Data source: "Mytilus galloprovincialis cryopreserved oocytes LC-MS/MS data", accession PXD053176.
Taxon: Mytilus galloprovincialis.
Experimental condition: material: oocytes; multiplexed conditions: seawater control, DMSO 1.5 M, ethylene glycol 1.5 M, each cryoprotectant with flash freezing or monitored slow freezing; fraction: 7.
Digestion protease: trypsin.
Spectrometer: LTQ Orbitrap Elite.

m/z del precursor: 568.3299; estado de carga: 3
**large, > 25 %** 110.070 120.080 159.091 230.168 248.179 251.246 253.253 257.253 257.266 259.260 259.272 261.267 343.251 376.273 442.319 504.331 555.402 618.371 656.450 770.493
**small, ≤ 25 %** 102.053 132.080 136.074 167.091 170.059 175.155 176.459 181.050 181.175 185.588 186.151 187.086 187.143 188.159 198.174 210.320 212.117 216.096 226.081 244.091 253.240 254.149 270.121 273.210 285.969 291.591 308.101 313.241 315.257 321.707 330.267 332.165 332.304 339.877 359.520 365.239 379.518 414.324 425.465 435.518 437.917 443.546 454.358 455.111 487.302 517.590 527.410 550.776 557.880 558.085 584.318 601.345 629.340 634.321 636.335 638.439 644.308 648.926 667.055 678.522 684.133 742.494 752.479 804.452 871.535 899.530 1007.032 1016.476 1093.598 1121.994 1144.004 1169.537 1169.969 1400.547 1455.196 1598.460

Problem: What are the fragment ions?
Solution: 376.273 [y1 +K[TMT6plex]] | 504.331 [y2 +Q] | 618.371 [y3 +N] | 804.452 [y4 +W] | 343.251 [b1 +[TMT6plex]-I] | 442.319 [b2 +V] | 555.402 [b3 +L] | 656.450 [b4 +T] | 770.493 [b5 +N] | 899.530 [b6 +E] | 487.302 [y2-NH3] | 601.345 [y3-NH3] | 638.439 [b4-H2O] | 752.479 [b5-H2O] | 315.257 [a1] | 414.324 [a2] | 527.410 [a3] | 742.494 [a5] | 871.535 [a6] | 216.096 [int(TN)] | 226.081 [int(NE-H2O)] | 244.091 [int(NE)] | 102.053 [imm E] | 159.091 [imm W] | 230.168 [intact tag]

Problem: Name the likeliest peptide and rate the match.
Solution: [TMT6plex]-IVLTNEWNQK[TMT6plex], almost certain

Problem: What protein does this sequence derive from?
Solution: Uncharacterized protein (MGAL_10B036451, A0A8B6GCT4), residues 204 to 213 (not unique: other genes encoding it, 1).

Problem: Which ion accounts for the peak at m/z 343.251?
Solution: The peak at m/z 343.251 is b1: the first residue (I), charge 1+.

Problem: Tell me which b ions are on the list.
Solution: b1, b2, b3, b4, b5 and b6.

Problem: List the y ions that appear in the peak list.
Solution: y1, y2, y3 and y4.